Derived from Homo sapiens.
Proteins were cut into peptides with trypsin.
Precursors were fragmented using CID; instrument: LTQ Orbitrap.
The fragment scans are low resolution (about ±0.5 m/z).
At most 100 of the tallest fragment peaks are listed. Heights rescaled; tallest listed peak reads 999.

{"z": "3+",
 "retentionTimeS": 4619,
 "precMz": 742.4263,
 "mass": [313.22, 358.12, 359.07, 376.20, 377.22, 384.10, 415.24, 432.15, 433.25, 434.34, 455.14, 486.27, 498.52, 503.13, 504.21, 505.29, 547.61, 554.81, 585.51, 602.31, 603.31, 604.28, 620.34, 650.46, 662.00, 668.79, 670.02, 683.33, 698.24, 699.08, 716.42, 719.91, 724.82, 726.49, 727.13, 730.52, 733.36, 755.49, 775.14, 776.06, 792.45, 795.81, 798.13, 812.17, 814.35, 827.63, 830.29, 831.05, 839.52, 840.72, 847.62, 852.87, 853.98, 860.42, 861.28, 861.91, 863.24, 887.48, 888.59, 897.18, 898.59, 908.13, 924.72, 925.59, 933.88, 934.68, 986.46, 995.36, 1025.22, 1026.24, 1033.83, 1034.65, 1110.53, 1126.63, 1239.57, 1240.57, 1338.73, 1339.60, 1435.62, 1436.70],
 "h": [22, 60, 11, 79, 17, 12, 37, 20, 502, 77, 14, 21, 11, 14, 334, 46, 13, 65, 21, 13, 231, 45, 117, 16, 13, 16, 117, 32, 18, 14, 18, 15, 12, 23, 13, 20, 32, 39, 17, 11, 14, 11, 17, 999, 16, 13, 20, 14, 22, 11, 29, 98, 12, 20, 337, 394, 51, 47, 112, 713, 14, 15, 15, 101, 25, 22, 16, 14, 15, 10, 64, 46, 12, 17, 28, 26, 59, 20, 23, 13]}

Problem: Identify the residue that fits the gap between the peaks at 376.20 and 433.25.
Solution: Gap: 57.05 | Match: glycine (G) | Residue mass: 57.02

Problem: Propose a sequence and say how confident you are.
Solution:
  (tmt)-QPEVGPASMIVGNLVAGK(tmt) | 99%

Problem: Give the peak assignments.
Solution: [(812.17, "b14(2+)"), (897.18, "b16(2+)"), (433.25, "y2"), (861.91, "b15(2+)"), (504.21, "y3"), (603.31, "y4"), (620.34, "b10(2+)"), (670.02, "b11(2+)"), (925.59, "b17(2+) or y17-H2O(2+)"), (852.87, "b15-H2O(2+) or b15-NH3(2+)"), (376.20, "y1"), (434.34, "y2 13C"), (554.81, "b9-H2O(2+)"), (358.12, "b1"), (1338.73, "b11"), (887.48, "y7"), (505.29, "y3 13C"), (604.28, "y4 13C"), (755.49, "b13(2+)"), (415.24, "y2-H2O"), (683.33, "b4"), (1239.57, "b10"), (1240.57, "b10 13C"), (486.27, "y3-H2O"), (1339.60, "b11 13C"), (377.22, "y1 13C"), (359.07, "b1 13C")]

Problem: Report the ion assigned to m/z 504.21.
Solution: m/z 504.21 is labelled y3, which refers to the last 3 residues (AGK), charge 1+.

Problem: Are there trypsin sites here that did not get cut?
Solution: No, none.

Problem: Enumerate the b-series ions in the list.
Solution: b1, b4, b10, b11, b13, b14, b15 and b16.